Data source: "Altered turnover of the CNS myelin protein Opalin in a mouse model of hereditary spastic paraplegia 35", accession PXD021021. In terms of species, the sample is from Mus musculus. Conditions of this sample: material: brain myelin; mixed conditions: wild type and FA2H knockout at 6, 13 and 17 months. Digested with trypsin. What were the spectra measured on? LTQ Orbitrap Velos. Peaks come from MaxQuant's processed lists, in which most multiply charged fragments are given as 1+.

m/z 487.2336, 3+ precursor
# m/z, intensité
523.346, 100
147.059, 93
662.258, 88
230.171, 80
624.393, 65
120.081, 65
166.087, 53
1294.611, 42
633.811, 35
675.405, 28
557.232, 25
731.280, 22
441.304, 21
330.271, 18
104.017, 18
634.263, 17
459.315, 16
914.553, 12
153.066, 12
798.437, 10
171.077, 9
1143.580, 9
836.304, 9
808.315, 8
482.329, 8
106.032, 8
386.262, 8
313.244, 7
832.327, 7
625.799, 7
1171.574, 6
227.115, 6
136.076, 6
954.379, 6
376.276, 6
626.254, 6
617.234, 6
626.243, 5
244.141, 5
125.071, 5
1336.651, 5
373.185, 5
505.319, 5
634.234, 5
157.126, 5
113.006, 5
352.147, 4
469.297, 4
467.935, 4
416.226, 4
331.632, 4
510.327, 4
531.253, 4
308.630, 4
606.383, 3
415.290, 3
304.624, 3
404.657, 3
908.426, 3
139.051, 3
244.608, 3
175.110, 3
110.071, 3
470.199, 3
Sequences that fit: {"SREDC(pam)C(pam)TK(tmt)F": "confident, 99%"}
Mods: propionamide on C5, propionamide on C6 and a TMT 6/10/11-plex tag on K8; Calculated mass: 1458.6798 Da; Explained intensity: 58%; Backbone bonds with an ion: 7 of 8; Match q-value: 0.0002; Organism: Mus musculus; Neutral mass: 1458.679 Da; Stretches of unproven order: S1-R2
Fragment ions: F immonium at 120.081; y1 at 166.087; b2-NH3 at 227.115; cleaved tag at 230.171; b2 at 244.141; b4++ at 244.608; b5++ at 331.632; b3 at 373.185; internal TK(tmt)-H2O at 441.304; internal TK(tmt) at 459.315; b4-H2O at 470.199; y2 at 523.346; y3-H2O at 606.383; y3 at 624.393; a5 at 634.263; b5 at 662.258; y4 at 798.437; a6 at 808.315; b6 at 836.304; b8 at 1294.611